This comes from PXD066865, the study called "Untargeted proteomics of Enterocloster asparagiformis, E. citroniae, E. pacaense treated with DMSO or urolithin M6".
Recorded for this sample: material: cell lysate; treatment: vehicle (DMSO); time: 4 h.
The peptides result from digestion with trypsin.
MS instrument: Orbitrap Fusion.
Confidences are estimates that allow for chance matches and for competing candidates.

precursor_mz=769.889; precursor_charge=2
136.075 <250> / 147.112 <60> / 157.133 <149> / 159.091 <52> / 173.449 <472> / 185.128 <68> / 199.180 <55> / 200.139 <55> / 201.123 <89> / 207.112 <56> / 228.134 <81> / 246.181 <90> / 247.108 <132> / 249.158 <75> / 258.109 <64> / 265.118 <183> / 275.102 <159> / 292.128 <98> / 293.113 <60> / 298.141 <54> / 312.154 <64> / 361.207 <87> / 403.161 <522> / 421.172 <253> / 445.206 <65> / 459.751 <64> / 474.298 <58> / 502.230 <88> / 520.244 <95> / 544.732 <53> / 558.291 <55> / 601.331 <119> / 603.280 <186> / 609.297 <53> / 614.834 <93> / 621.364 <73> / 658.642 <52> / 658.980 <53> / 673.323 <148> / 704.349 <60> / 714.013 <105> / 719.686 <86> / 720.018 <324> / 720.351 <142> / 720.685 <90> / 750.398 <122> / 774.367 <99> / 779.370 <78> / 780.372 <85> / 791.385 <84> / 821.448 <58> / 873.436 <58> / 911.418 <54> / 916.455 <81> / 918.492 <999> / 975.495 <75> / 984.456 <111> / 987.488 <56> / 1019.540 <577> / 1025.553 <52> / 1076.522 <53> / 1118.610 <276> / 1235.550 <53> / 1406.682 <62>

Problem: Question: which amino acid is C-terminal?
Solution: That is lysine (K).

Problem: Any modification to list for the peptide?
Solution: Negative.

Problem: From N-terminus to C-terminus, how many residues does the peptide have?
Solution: The peptide has 13 residues.

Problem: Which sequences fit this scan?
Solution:
- EYQVTPAEFIDVK 99%

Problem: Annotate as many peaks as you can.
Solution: 147.112 = y1 | 246.181 = y2 | 361.207 = y3 | 474.298 = y4 | 621.364 = y5 | 750.398 = y6 | 821.448 = y7 | 918.492 = y8 | 459.751 = y8^2 | 1019.540 = y9 | 1118.610 = y10 | 293.113 = b2 | 421.172 = b3 | 520.244 = b4 | 614.834 = y11-H2O^2 | 275.102 = b2-H2O | 403.161 = b3-H2O | 502.230 = b4-H2O | 603.280 = b5-H2O | 265.118 = a2 | 200.139 = int(QV-CO) | 201.123 = int(VT) | 228.134 = int(QV) | 292.128 = int(YQ) | 298.141 = int(PAE) | 445.206 = int(PAEF) | 558.291 = int(PAEFI) | 673.323 = int(PAEFID) | 136.075 = immonium Y

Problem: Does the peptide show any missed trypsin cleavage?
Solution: No missed sites.

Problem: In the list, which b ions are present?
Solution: b2, b3 and b4.

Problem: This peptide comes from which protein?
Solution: DNA polymerase I (polA, C0D070, [Clostridium] asparagiforme), residues 169 to 181.

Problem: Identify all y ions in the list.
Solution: y1, y2, y3, y4, y5, y6, y7, y8, y9 and y10.